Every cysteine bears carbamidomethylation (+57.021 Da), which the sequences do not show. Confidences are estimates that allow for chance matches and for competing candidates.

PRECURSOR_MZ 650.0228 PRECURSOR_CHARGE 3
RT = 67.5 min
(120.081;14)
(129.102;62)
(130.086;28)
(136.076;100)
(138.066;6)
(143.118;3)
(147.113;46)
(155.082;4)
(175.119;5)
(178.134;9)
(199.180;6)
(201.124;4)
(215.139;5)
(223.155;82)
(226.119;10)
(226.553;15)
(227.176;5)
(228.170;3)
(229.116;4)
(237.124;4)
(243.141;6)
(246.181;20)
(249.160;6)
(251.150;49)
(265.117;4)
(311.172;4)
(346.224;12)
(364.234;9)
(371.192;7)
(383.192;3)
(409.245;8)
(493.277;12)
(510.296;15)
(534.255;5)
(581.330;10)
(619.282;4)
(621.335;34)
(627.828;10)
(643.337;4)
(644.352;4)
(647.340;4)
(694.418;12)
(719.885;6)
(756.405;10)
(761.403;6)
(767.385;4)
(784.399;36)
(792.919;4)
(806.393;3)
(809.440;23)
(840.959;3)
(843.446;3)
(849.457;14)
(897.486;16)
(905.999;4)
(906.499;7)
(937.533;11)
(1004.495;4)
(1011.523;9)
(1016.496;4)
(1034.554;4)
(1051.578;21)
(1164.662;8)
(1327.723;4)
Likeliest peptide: HILEQYLNKDLATYVK
Conf.: likely
Close rivals: HLLEQYLNKDLATYVK - unlikely
These differ only by I and L, which have the same mass.
Annotation for the leading candidate:
* 129.10 = y1-H2O
* 130.09 = y1-NH3
* 136.08 = imm Y
* 147.11 = y1
* 199.18 = IL-CO internal
* 201.12 = DL-CO internal
* 223.16 = a2
* 227.18 = IL internal
* 228.17 = y2-H2O
* 229.12 = DL internal
* 237.12 = TY-CO internal
* 246.18 = y2
* 251.15 = b2
* 265.12 = TY internal
* 311.17 = b5++
* 346.22 = b3-H2O
* 364.23 = b3
* 371.19 = LEQ internal
* 409.25 = y3
* 493.28 = b4
* 510.30 = y4
* 534.26 = LEQY internal
* 581.33 = y5
* 621.34 = b5
* 627.83 = b10++
* 644.35 = p-NH3+++
* 694.42 = y6
* 719.89 = b12++
* 756.41 = a6
* 761.40 = b13-H2O++
* 784.40 = b6
* 792.92 = y13++
* 809.44 = y7
* 849.46 = y14++
* 897.49 = b7
* 906.00 = y15++
* 906.50 = y15++ isotope
* 937.53 = y8
* 1011.52 = b8
* 1034.55 = y9-NH3
* 1051.58 = y9
* 1164.66 = y10
* 1327.72 = y11

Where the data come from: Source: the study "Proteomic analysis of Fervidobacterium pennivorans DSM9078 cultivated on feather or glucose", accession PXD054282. In terms of species, the sample is from Fervidobacterium pennivorans DSM 9078. The sample: strain: DSM 9078; genome: CP003260. Protein digestion was performed with trypsin. The mass spectrometer was Orbitrap Exploris 480.